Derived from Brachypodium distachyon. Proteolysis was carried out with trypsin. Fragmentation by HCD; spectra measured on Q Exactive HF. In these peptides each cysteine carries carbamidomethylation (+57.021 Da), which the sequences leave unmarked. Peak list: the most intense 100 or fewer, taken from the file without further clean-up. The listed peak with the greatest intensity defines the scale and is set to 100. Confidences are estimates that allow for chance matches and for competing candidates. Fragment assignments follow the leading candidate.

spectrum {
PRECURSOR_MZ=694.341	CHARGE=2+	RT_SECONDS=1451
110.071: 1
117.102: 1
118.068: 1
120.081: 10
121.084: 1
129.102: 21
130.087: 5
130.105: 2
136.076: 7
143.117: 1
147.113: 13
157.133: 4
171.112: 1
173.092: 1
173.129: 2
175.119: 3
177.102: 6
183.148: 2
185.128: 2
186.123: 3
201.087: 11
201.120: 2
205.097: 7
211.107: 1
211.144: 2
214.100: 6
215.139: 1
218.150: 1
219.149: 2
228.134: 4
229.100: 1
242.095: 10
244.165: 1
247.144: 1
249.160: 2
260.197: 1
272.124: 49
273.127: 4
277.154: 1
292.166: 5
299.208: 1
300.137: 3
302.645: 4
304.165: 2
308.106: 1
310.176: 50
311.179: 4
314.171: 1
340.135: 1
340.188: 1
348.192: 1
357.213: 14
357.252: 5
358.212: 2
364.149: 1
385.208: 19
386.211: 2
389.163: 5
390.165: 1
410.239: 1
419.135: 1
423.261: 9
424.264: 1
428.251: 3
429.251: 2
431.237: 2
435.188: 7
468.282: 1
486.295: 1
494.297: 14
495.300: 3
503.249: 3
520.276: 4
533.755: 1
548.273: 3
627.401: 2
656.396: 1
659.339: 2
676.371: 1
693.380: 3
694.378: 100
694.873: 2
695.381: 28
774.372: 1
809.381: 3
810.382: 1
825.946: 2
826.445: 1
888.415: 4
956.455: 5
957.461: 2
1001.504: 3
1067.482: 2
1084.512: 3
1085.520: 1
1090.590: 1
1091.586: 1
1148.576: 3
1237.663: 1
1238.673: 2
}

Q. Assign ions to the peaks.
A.
y1 +K 147.113
y2 +I 260.197
y3 +P 357.252
y4 +E 486.295
y6 +CY 809.381
y7 +F 956.455
y8 +Q 1084.512
b2 +GF 205.097
b3 +V 304.165
y1-H2O 129.102
y1-NH3 130.087
y4-H2O 468.282
y8-NH3 1067.482
y8-H2O++ 533.755
a2 177.102
imm F 120.081
imm Y 136.076
imm F 13C 121.084
y1-H2O 13C 130.105
y6 13C 810.382
y7 13C 957.461
y8 13C 1085.520

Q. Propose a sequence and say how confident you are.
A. GFVQFCYEPIK (99%)

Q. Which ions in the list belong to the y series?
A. y1, y2, y3, y4, y6, y7 and y8.